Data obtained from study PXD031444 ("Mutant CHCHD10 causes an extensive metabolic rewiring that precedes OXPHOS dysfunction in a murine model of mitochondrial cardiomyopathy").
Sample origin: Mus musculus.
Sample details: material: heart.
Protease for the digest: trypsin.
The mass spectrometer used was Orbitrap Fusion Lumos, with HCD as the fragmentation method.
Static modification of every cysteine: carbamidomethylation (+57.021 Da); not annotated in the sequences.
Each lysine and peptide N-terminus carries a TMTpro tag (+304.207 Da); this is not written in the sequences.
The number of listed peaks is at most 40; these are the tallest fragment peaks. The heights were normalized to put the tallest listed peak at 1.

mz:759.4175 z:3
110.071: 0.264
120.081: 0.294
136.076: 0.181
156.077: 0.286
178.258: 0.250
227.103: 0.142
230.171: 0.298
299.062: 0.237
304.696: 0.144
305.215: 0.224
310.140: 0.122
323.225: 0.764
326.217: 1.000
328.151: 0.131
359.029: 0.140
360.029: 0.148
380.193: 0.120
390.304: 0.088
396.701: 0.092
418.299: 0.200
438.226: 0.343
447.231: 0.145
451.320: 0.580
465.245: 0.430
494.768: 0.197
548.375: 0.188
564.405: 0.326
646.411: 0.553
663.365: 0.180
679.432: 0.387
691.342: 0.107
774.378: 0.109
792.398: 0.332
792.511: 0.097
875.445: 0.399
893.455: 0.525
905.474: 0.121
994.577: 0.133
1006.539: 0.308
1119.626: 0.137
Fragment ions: {"y1": 451.320, "y2": 564.405, "y3": 679.432, "y4": 792.511, "y6": 994.577, "b4": 663.365, "b6": 893.455, "b7": 1006.539, "b8": 1119.626, "b6-H2O": 875.445, "Imm-Y": 136.076, "whole tag": 305.215}
Candidate: AGTEETILYSDIDLK
Est. probability: 0.90
Alternatives: none in contention
Molecular formula: C89[13C]14H168N18[15N]4O34; Error: -6.0 ppm; Intensity explained: 32%; Bonds covered: 9 of 14; Source protein: Omega-amidase NIT2 (Nit2, Q9JHW2); Location: 235-249; Measured neutral mass: 2275.231 Da; Residues whose order the peaks leave open: A1-E4, E5-T6, S10-D11